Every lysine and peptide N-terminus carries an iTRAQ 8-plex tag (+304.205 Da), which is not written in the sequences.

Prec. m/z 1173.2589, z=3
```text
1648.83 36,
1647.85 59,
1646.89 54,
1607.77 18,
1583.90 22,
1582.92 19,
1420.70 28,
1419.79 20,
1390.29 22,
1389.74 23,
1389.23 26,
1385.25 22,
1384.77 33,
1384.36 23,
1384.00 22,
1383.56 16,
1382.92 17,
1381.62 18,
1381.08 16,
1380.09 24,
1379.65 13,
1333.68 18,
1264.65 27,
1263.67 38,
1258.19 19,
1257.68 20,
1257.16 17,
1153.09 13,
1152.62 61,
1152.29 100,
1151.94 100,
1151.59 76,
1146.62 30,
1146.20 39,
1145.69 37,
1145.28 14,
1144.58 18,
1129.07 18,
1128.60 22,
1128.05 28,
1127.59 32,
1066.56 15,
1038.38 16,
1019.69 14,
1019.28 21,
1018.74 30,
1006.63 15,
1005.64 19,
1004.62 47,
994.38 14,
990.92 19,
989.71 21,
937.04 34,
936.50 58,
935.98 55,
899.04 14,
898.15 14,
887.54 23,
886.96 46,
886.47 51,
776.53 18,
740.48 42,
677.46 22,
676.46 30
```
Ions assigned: 740.48 = y6, 1144.58 = y10, 1646.89 = y14, 1128.05 = y20^2, 1257.68 = y23^2, 1038.38 = y29^3, 776.53 = b5, 1004.62 = b7, 1263.67 = b10, 1419.79 = b12, 886.96 = b15^2, 936.50 = b16^2, 1389.74 = b24^2, 1066.56 = b28^3, 1005.64 = b7+i, 1264.65 = b10+i, 1647.85 = y14+i
Possible sequences:
  TTGIVLDSGDGVTHN[Deamidated]VPIYEGYALPHAIM[Oxidation]R | less likely
Observed mass: 3516.755 Da

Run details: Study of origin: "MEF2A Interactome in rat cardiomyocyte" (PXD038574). Sample source (organism): Rattus norvegicus. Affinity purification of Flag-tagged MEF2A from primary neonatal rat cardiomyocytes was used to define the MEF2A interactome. Anti-Flag magnetic bead IP, acidic elution, trypsin digestion, iTRAQ 6-plex labelling, pooled, C18 desalting and high-pH reversed-phase fractionation; nano-LC C18 on Orbitrap Fusion with SPS-MS3 quantification. Recorded for this sample: strain: Sprague Dawley; material: primary neonatal cardiomyocytes; treatment: anti-Flag immunoprecipitation; medium: DMEM/F12 with 10% fetal bovine serum; mixed conditions: 3 Flag-MEF2A transfected and 3 non-transfected control IPs. Digestion enzyme: trypsin. Precursors were fragmented using CID; instrument: Orbitrap Fusion. Fragment m/z values are accurate only to about 0.5.